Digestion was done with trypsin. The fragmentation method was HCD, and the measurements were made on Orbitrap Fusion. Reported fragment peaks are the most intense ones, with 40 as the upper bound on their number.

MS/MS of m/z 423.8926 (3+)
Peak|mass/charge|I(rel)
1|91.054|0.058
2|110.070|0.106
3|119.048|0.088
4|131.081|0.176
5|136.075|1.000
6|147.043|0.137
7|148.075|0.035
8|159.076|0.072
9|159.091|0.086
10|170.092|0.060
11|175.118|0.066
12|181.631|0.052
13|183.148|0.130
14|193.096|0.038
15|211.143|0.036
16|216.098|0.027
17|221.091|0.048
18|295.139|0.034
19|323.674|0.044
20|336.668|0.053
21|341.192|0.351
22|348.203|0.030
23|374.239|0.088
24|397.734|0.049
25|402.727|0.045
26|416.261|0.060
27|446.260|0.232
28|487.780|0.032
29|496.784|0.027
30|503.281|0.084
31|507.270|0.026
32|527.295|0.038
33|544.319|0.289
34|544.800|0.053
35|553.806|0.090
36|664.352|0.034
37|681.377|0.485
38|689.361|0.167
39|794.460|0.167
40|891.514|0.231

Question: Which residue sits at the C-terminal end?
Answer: Residue: arginine (R).

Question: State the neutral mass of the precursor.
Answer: Using (m/z − 1.00728) × 3, the mass is 1268.656 Da.

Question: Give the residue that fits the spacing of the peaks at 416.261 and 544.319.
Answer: Spacing 128.058 -> glutamine (Q), residue mass 128.059.

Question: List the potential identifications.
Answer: YGGTPIHQQLR (confident)

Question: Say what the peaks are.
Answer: 110.07 -> H immonium; 131.08 -> internal GT-CO; 136.08 -> Y immonium; 159.08 -> internal GT; 175.12 -> y1; 183.15 -> internal PI-CO; 193.10 -> a2; 211.14 -> internal PI; 216.10 -> internal GGT; 221.09 -> b2; 341.19 -> y5++; 348.20 -> internal PIH; 397.73 -> y6++; 416.26 -> y3; 446.26 -> y7++; 487.78 -> y8-H2O++; 496.78 -> y8++; 507.27 -> internal IHQQ; 527.30 -> y4-NH3; 544.32 -> y4; 544.80 -> y10-H2O++; 553.81 -> y10++; 664.35 -> y5-NH3; 681.38 -> y5; 794.46 -> y6; 891.51 -> y7

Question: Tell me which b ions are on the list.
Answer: b2.

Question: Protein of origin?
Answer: DEAD-box ATP-dependent RNA helicase 11 (RH11, Q8LA13), residues 264 to 274 (not unique: other genes encoding it, 1).